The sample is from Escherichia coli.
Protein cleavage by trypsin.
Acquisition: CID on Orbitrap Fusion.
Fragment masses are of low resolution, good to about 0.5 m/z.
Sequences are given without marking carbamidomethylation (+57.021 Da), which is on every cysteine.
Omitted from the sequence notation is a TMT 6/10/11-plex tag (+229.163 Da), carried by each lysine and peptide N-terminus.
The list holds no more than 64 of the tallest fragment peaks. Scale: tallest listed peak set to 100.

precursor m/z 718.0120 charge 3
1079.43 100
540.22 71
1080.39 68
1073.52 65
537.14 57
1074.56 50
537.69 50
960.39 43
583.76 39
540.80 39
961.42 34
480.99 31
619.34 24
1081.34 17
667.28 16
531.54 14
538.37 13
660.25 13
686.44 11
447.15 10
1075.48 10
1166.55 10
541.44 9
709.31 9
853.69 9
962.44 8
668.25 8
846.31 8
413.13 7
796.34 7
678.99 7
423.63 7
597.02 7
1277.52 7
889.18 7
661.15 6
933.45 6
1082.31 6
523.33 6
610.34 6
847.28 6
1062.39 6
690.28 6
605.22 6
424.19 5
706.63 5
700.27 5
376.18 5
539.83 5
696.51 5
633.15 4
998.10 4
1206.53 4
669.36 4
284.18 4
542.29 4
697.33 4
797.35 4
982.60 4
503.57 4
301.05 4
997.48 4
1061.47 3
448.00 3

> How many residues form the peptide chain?
A total of 17 residues.

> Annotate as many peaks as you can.
376.18 is y3 | 447.15 is y4 | 448.00 is y4 M+1 | 531.54 is y10-H2O 2+ or y10-NH3 2+ | 540.22 is y10 2+ | 610.34 is y5 | 660.25 is b4 | 661.15 is b4 M+1 | 667.28 is y6 | 668.25 is y6 M+1 | 678.99 is b10 2+ | 796.34 is y7 | 797.35 is y7 M+1 | 846.31 is b5 | 853.69 is b13 2+ | 960.39 is b6 | 1061.47 is y10-H2O | 1062.39 is y10-NH3 | 1073.52 is b7 | 1074.56 is b7 M+1 | 1079.43 is y10 | 1080.39 is y10 M+1

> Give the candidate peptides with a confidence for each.
1. TAEEWNIPDAEGYANSR, probability 99%

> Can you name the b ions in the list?
b4, b5, b6, b7, b10 and b13.

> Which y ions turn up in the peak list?
y3, y4, y5, y6, y7 and y10.